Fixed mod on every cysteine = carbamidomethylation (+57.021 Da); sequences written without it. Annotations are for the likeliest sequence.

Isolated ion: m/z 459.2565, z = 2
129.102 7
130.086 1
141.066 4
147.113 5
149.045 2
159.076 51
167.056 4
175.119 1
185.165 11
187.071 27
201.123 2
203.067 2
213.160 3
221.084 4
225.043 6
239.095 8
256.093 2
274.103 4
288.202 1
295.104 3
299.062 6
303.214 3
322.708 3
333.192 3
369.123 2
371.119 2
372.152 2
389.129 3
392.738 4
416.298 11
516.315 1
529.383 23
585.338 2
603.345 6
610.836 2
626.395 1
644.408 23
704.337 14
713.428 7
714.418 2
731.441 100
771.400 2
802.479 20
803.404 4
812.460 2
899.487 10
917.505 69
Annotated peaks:
147.113 → y1
303.214 → y2
416.298 → y3
529.383 → y4
644.408 → y5
322.708 → y5++
731.441 → y6
802.479 → y7
187.071 → b2
274.103 → b3
389.129 → b4
771.400 → b7
129.102 → y1-H2O
130.086 → y1-NH3
626.395 → y5-H2O
713.428 → y6-H2O
714.418 → y6-NH3
392.738 → y7-H2O++
256.093 → b3-H2O
371.119 → b4-H2O
159.076 → a2
917.505 → precursor
203.067 → int. SD
Candidates:
1. DASDLLRK - high, 99%
Mods: none | Elemental formula: C38H68N12O14 | Intensity explained: 78% | Cleavages seen: 7 of 7 | Protein match: Alkyl hydroperoxide reductase C (ahpC, P0AE10) | Species: Escherichia coli | Measured neutral mass: 916.498 Da | Order not shown by the fragments: none

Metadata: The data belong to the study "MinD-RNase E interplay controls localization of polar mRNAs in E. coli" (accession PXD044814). Species: Escherichia coli. Minicells purified and lysed; anti-GFP pull-down of MS2-GFP-bound mRNA-protein complexes; on-bead trypsin digestion, C18 stage tips; nano-UPLC (Easy-nLC1000) 240-min gradient on Q Exactive Plus, HCD; MaxQuant/Perseus analysis. Sample details: strain: chi1488 (minicell-producing); material: minicells (cell poles); extract: anti-GFP pull-down of MS2-GFP-bound RNA, on-bead tryptic digest. Cleavage enzyme: trypsin. Which instrument? Q Exactive Plus. Fragment peaks have been charge-reduced to 1+ wherever their charge could be determined.